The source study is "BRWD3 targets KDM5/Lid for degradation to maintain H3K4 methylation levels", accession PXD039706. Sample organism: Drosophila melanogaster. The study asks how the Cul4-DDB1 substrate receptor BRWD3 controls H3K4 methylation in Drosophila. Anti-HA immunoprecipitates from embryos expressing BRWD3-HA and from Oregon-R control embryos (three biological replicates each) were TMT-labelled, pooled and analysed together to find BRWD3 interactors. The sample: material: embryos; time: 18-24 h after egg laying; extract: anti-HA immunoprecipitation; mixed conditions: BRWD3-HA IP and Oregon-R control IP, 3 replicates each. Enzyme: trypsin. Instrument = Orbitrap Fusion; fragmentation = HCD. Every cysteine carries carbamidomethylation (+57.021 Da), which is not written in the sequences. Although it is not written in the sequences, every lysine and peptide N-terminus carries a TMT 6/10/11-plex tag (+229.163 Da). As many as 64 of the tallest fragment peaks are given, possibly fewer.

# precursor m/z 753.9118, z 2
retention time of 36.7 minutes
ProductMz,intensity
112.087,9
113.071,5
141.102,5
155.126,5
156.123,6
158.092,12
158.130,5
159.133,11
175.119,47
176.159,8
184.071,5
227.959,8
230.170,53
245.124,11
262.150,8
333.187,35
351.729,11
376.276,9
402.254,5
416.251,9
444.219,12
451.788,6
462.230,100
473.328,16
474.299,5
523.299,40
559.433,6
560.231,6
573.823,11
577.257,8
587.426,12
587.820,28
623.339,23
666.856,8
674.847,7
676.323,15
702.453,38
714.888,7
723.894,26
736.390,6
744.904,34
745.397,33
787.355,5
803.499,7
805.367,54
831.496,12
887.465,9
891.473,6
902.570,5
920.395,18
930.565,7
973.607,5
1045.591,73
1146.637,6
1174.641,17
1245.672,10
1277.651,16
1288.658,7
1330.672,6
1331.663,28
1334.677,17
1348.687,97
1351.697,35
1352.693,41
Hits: {"KDEVDEASR": "99%"}
Modified residues: only the fixed ones
Theoretical neutral mass: 1505.8091 Da
Explained intensity: 63%
Cleavages seen: 8 of 8
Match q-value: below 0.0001
Source protein: Anillin (scra, Q9V4P1)
Location: 254-262
Taxon: Drosophila melanogaster
Neutral mass: 1505.809 Da
Order not shown by the fragments: none
Peak labels: 112.087 [imm. R-NH3] | 158.092 [y1-NH3] | 175.119 [y1] | 230.170 [intact tag] | 245.124 [y2-NH3] | 262.150 [y2] | 333.187 [y3] | 444.219 [y4-H2O] | 462.230 [y4] | 523.299 [b5^2+] | 559.433 [a1] | 560.231 [y5-NH3] | 577.257 [y5] | 587.426 [b1] | 587.820 [b6^2+] | 623.339 [b7^2+] | 666.856 [b8^2+] | 676.323 [y6] | 702.453 [b2] | 744.904 [prec-H2O^2+] | 745.397 [prec-NH3^2+] | 787.355 [y7-H2O] | 803.499 [a3] | 805.367 [y7] | 831.496 [b3] | 902.570 [a4] | 920.395 [y8] | 930.565 [b4] | 1045.591 [b5] | 1146.637 [a6] | 1174.641 [b6] | 1245.672 [b7]